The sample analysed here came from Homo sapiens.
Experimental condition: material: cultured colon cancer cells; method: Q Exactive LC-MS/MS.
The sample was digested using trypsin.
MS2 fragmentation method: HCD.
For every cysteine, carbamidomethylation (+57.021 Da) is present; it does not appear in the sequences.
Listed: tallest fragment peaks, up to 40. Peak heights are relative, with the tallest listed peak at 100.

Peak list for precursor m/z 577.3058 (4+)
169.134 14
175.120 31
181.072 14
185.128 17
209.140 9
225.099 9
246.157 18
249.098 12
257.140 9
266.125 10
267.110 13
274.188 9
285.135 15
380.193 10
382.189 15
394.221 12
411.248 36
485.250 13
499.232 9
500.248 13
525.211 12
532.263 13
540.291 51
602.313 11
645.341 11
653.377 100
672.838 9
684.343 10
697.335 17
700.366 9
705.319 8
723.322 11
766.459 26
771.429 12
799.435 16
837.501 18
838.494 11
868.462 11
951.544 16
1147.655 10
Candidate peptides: {"(carb)-HFVDSHHQKPVNAIIEHVR": 0.70, "HFVDSHHQK(carb)PVNAIIEHVR": 0.25}
These differ only in where the modification sits.
From protein: Staphylococcal nuclease domain-containing protein 1 (SND1, Q7KZF4); Organism: Homo sapiens
Ion assignments under the best match: 175.120 is y1, 181.072 is b1, 185.128 is internal-AI, 225.099 is internal-SH, 249.098 is internal-EH-H2O, 266.125 is internal-HQ, 267.110 is internal-EH, 274.188 is y2, 380.193 is internal-IEH, 394.221 is y3-NH3, 411.248 is y3, 540.291 is y4, 653.377 is y5, 766.459 is y6, 837.501 is y7, 951.544 is y8, 1147.655 is y10